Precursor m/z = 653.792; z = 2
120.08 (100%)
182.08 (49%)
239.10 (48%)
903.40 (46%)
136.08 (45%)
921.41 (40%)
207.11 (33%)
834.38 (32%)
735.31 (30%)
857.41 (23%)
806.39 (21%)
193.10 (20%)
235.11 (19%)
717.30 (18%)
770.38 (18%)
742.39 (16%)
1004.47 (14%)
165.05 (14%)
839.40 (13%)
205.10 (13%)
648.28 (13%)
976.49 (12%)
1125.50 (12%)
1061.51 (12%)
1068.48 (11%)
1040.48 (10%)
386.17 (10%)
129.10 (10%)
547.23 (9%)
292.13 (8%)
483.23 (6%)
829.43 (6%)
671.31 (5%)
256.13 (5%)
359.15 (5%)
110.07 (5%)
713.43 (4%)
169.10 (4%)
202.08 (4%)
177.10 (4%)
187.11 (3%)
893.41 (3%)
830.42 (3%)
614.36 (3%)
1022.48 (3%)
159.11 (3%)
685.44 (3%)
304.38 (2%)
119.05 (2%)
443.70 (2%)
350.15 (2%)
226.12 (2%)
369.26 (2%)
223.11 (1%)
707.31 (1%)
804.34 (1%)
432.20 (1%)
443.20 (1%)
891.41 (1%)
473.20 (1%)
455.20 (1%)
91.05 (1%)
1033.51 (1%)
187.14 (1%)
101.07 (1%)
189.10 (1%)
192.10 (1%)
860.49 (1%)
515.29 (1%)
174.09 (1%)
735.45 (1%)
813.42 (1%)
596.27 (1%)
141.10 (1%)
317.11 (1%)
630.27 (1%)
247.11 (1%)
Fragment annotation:
182.08 y1 +Y
239.10 y2 +G
386.17 y3 +F
473.20 y4 +S
432.20 b3 +RM[+15.9949]Q
547.23 b4 +D
648.28 b5 +T
735.31 b6 +S
834.38 b7 +V
921.41 b8 +S
1068.48 b9 +F
1125.50 b10 +G
455.20 y4-H2O
483.23 b4-CH4SO
630.27 b5-H2O
671.31 b6-CH4SO
717.30 b6-H2O
359.15 b6-H2O++
770.38 b7-CH4SO
857.41 b8-CH4SO
903.40 b8-H2O
1061.51 b10-CH4SO
707.31 a6
806.39 a7
1040.48 a9
159.11 int(SV-CO)
169.10 int(SV-H2O)
177.10 int(FG-CO)
187.11 int(SV)
205.10 int(FG)
207.11 int(SF-CO)
235.11 int(SF)
292.13 int(SFG)
101.07 imm(Q)
120.08 imm(F)
136.08 imm(Y)
Potential peptides:
#1 RM[+15.9949]QDTSVSFGY - 99%
Elemental formula: C55H83N15O20S
Intensity explained: 79%
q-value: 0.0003
Protein: Mitochondrial import receptor subunit TOM40 homolog (TOMM40, O96008)
Species: Homo sapiens
Measured neutral mass: 1305.569 Da

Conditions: The sample originates from Homo sapiens. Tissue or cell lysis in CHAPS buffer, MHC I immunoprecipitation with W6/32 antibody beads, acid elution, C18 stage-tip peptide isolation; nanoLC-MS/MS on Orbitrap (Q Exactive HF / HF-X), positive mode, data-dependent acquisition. Recorded for this sample: extract: MHC class I immunoprecipitated peptides. The analysis was done without digesting the sample with a protease.